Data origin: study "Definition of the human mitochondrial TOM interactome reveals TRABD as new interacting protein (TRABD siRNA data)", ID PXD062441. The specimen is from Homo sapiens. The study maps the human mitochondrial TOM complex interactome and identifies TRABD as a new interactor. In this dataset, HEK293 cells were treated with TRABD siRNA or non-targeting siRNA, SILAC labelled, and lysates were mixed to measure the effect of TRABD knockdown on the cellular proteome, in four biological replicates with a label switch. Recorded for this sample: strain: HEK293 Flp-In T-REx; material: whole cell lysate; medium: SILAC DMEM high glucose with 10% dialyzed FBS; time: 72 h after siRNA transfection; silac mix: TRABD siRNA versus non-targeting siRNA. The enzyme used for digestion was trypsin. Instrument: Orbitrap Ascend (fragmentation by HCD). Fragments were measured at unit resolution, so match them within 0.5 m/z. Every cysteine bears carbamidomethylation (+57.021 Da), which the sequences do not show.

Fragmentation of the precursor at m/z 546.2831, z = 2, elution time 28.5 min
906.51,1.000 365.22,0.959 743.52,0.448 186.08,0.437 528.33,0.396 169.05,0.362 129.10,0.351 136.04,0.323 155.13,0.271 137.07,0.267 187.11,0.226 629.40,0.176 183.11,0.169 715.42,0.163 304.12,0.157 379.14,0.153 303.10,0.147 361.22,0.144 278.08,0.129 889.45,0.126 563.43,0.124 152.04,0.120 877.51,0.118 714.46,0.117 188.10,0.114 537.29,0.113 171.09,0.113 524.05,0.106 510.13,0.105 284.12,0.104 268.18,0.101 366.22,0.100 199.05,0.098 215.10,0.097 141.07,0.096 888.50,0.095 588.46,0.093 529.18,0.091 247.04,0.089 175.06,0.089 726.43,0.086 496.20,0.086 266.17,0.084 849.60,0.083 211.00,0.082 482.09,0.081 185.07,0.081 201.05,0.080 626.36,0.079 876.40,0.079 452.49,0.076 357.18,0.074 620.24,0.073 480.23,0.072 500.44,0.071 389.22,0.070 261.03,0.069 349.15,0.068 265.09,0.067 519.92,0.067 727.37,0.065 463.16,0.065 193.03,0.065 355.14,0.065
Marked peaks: Imm-Y 136.04; y1+ 155.13; b2-NH3+ 169.05; b2+ 186.08; y2+ 268.18; b3+ 349.15; y3+ 365.22; y3+ iso1 366.22; b4+ 463.16; y4+ 528.33; y4+ iso1 529.18; parent-H2O++ 537.29; y5+ 629.40; y6-NH3+ 726.43; y6+ 743.52; y7-H2O+ 888.50; y7-NH3+ 889.45; y7+ 906.51
Proposed sequence: GQYNTYPIK[Label:13C(6)15N(2)]
Probability correct: 99%
PTMs: a heavy SILAC label on K9
Molecular formula: C44[13C]6H74N10[15N]2O15
Calculated monoisotopic mass: 1090.5539 Da
Precursor error: -2.0 ppm
Share of listed intensity explained: 51%
Protein match: Protein transport protein Sec61 subunit alpha isoform 1 (SEC61A1, P61619)
Location: 274-282
Species: Homo sapiens
Neutral mass: 1090.552 Da
Order not fixed by the main ion series: G1-Q2